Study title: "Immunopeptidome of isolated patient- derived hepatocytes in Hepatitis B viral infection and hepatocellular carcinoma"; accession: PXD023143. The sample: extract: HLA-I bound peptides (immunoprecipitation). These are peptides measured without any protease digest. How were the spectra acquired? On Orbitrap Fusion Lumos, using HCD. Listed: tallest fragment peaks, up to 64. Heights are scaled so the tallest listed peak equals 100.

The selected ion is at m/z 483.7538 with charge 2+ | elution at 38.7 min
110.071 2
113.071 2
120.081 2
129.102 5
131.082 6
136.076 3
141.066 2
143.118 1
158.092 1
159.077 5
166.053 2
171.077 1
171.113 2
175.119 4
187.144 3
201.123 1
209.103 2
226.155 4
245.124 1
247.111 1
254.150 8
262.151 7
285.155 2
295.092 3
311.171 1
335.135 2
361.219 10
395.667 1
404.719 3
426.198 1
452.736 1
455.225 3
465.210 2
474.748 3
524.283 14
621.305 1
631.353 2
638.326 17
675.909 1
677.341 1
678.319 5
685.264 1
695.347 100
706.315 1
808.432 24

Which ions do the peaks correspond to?
a2 131.082 | imm Y 136.076 | b2-H2O 141.066 | internal IG-CO 143.118 | y1-NH3 158.092 | b2 159.077 | internal IG 171.113 | y1 175.119 | y2-NH3 245.124 | b3-H2O 254.150 | y2 262.151 | internal IGN 285.155 | b4-H2O 311.171 | internal GNY 335.135 | y3 361.219 | y7++ 404.719 | b5-NH3 426.198 | prec-H2O++ 474.748 | y4 524.283 | y5-NH3 621.305 | y5 638.326 | y6-H2O 677.341 | y6-NH3 678.319 | y6 695.347 | y7 808.432

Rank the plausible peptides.
GTIGNYVSR [near certain, 99%]

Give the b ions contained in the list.
b2.

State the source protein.
Calcium-responsive transactivator (SS18L1, O75177), residues 168 to 176.